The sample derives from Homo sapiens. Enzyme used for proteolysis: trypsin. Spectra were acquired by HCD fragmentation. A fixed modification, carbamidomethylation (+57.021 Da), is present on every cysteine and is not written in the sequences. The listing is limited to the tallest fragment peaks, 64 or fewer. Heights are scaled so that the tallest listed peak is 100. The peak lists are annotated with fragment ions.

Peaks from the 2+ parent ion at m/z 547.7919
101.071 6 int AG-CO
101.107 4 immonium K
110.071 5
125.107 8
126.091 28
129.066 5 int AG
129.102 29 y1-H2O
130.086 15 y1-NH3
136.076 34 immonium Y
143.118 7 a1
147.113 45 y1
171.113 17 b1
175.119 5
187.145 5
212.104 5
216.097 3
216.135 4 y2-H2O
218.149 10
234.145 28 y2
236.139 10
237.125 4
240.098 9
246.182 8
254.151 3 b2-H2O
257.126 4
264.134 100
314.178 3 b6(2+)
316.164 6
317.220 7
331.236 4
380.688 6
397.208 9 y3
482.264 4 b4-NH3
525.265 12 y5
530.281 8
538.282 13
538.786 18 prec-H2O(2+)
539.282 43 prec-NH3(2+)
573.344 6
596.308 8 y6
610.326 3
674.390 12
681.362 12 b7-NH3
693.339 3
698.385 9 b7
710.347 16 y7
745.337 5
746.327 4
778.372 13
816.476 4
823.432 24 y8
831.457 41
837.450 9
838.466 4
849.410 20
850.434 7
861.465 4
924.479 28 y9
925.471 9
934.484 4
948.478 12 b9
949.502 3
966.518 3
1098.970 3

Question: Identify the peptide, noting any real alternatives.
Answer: [+42.0106]-KTLNAGAYSK
Conf.: 90%
Other possibilities: none in contention

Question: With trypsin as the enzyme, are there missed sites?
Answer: 1 skipped, after K1.

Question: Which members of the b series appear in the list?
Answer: b1, b6, b7 and b9.